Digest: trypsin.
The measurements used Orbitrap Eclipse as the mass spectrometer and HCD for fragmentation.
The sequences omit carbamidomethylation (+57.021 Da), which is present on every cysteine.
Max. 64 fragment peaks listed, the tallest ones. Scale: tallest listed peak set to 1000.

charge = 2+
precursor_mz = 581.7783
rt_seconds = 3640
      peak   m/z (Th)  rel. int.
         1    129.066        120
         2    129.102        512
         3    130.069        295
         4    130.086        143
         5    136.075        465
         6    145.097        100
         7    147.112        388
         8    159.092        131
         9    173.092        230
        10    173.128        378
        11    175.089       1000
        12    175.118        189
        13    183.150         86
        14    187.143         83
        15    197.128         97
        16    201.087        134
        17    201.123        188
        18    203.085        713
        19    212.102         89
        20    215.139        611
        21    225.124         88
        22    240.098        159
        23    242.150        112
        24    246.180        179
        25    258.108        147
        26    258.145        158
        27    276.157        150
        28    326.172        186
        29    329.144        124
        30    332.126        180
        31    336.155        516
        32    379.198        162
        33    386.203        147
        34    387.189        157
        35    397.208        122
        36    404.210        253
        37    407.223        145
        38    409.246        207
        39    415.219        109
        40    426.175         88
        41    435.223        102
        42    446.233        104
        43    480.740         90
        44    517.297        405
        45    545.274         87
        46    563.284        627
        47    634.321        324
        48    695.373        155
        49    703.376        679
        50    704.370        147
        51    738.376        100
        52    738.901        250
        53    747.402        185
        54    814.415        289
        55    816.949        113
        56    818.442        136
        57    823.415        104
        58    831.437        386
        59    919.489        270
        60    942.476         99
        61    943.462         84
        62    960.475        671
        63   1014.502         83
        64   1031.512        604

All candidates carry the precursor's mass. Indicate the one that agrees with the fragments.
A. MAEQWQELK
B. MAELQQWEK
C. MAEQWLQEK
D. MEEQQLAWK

It is C, MAEQWLQEK.

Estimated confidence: firm, 99%
Annotation:
175.089  a2
203.085  b2
703.376  y5
960.475  y7
1031.512  y8
129.102  y1-H2O
517.297  y4
147.112  y1
831.437  y6
404.210  y3
173.092  internal-AE-CO
332.126  b3
240.098  internal-EQ-H2O
258.145  y2-H2O
387.189  y3-NH3
276.157  y2
258.108  internal-EQ
386.203  y3-H2O
130.086  y1-NH3
201.087  internal-AE
159.092  immonium W
329.144  internal-AEQ
242.150  internal-LQ
480.740  y7++